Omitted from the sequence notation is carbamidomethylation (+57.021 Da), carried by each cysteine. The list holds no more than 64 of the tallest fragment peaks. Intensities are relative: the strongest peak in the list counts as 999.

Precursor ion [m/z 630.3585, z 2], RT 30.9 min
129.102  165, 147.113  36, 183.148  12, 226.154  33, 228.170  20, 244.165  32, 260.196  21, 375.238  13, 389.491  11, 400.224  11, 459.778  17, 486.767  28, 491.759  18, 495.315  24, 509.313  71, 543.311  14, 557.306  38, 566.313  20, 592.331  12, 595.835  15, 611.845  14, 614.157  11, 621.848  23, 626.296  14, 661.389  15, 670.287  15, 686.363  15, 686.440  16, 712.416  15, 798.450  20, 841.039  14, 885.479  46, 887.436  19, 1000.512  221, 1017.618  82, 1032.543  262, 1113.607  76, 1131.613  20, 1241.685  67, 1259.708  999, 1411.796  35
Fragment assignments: 147.113: y1 +K; 260.196: y2 +I; 661.389: y6; 798.450: y7 +H; 885.479: y8 +S; 1032.543: y9 +F; 1131.613: y10 +V; 566.313: y10^2; 228.170: b2 +KV; 375.238: b3 +F; 686.363: b6 +SHS; 887.436: b8 +SN; 1000.512: b9 +L; 1113.607: b10 +I; 557.306: b10^2; 129.102: y1-18; 491.759: b9-18^2; 621.848: p-17^2; 1259.708: p
Call: KVFSHSSNLIK - very high
Error: -0.7 ppm
Intensity explained: 78%
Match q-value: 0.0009
From protein: Zinc finger protein with KRAB and SCAN domains 4 (ZKSCAN4, Q969J2)
Residues: 383-393
Species: Homo sapiens

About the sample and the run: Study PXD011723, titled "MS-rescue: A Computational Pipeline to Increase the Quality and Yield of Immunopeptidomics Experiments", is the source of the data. The sample was obtained from Homo sapiens. The peptides were measured without protease digestion. Measurements were performed with Orbitrap Fusion Lumos as the instrument.